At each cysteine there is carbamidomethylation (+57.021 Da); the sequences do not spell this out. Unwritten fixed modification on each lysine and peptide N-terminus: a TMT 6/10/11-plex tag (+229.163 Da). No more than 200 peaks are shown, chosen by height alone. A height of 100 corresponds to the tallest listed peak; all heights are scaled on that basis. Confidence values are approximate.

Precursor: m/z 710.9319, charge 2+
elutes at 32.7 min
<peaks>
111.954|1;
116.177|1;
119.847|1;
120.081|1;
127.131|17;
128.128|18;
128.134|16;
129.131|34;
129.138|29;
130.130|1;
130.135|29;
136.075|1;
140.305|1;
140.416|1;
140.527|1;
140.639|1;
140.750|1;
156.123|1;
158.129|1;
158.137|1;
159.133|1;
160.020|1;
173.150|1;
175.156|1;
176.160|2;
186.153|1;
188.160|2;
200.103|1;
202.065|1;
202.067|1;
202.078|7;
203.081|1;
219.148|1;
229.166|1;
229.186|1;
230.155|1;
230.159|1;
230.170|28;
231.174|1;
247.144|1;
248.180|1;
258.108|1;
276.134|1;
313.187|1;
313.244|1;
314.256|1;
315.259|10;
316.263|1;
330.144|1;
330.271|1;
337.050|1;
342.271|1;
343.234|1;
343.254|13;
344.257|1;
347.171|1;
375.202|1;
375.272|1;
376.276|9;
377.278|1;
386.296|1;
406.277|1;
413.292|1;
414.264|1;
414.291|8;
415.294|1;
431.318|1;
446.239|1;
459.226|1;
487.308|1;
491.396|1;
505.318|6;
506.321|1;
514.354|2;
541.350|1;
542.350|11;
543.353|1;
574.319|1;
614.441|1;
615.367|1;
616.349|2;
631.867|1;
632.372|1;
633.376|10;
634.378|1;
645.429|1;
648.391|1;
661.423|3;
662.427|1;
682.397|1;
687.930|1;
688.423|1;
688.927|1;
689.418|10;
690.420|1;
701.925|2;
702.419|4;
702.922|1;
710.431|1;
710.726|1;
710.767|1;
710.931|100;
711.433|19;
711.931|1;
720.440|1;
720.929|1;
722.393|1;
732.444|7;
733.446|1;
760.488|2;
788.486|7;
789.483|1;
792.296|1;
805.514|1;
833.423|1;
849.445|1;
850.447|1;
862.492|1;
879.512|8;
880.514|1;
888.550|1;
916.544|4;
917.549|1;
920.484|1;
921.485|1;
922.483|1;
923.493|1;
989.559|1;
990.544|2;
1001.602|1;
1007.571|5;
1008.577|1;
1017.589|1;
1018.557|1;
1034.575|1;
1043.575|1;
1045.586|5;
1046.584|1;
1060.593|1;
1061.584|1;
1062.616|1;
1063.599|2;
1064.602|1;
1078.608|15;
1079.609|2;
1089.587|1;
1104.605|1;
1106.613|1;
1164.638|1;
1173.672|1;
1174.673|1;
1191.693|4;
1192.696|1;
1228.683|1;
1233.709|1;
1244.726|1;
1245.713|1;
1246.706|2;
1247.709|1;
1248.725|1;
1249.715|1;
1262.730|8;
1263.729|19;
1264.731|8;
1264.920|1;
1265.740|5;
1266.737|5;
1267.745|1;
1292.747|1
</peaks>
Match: IAQFVQEK (0.99)
Formula: C60[13C]8H111N13[15N]2O17; Calculated mass: 1419.8491 Da; Precursor mass error: +0.1 ppm; Explained intensity: 82%; Backbone bonds with an ion: 7 of 7; Measured neutral mass: 1419.849 Da; Order not fixed by the main ion series: none
Peak annotations: 376.276 y1 +K, 505.318 y2 +E, 633.376 y3 +Q, 732.444 y4 +V, 879.512 y5 +F, 1007.571 y6 +Q, 1078.608 y7 +A, 343.254 b1 +I, 414.291 b2 +A, 542.350 b3 +Q, 689.418 b4 +F, 788.486 b5 +V, 916.544 b6 +Q, 1045.586 b7 +E, 487.308 y2-H2O, 615.367 y3-H2O, 616.349 y3-NH3, 862.492 y5-NH3, 989.559 y6-H2O, 990.544 y6-NH3, 1060.593 y7-H2O, 1061.584 y7-NH3, 315.259 a1, 386.296 a2, 514.354 a3, 661.423 a4, 760.488 a5, 888.550 a6, 1017.589 a7, 701.925 prec-H2O 2+, 702.419 prec-NH3 2+, 710.931 prec 2+, 200.103 int(AQ), 219.148 int(FV-CO), 247.144 int(FV), 258.108 int(QE), 276.134 int(QF), 347.171 int(AQF), 375.202 int(QFV), 446.239 int(AQFV), 120.081 immonium F, 230.170 intact tag, 127.131 reporter, 128.128 reporter, 128.134 reporter, 129.131 reporter, 129.138 reporter, 130.130 reporter, 130.135 reporter, 231.174 intact tag 13C, 316.263 a1 13C, 344.257 b1 13C, 377.278 y1 13C, 415.294 b2 13C, 506.321 y2 13C, 543.353 b3 13C, 634.378 y3 13C, 662.427 a4 13C, 690.420 b4 13C, 702.922 prec-NH3 2+ 13C, 711.433 prec 2+ 13C, 711.931 prec 2+ 13C2, 733.446 y4 13C, 789.483 b5 13C, 880.514 y5 13C, 917.549 b6 13C, 1008.577 y6 13C, 1046.584 b7 13C, 1079.609 y7 13C

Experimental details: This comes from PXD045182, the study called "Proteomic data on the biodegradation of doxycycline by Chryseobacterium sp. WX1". The sample originates from Chryseobacterium sp. P567. Experimental condition: strain: WX1; material: cells; time: 24 h; medium: doxycycline degradation medium. The enzyme used for digestion was trypsin. Instrument: Orbitrap Exploris 480; fragmentation: HCD.